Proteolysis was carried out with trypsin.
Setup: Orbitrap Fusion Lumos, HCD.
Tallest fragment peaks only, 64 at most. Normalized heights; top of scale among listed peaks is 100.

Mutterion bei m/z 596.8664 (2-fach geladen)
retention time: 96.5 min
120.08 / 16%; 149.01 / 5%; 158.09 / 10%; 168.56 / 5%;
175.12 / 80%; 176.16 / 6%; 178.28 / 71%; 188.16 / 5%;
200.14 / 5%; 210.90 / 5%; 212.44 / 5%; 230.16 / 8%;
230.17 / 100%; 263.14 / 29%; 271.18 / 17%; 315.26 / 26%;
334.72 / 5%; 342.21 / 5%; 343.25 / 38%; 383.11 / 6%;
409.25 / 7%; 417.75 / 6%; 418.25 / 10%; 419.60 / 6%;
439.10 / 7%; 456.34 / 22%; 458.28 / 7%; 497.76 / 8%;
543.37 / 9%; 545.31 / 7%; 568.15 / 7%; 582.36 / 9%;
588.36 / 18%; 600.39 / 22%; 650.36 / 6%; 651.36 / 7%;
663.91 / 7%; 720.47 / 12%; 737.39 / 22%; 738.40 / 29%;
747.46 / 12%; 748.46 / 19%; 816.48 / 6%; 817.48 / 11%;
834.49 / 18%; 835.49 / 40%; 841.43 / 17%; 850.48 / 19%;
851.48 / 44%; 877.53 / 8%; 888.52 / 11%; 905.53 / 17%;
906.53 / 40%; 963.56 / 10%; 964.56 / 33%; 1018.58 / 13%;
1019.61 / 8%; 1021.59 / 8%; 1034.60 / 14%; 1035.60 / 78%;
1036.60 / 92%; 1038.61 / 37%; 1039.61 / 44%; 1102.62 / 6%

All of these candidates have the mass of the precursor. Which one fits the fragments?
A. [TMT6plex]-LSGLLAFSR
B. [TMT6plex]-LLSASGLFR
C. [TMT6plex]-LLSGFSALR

C. The matched b and y ions number 4 for A, 7 for B and 11 for C.

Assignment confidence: 99%
Matched peaks:
- cleaved tag, 230.17
- y1, 175.12
- b1, 343.25
- a1, 315.26
- b4, 600.39
- b2, 456.34
- y7, 737.39
- y8, 850.48
- b6, 834.49
- y2-NH3, 271.18
- b7, 905.53
- Imm-F, 120.08
- b5, 747.46
- y1-NH3, 158.09
- b3, 543.37
- a7, 877.53
- b6-H2O, 816.48
- y6, 650.36
- y3-NH3, 342.21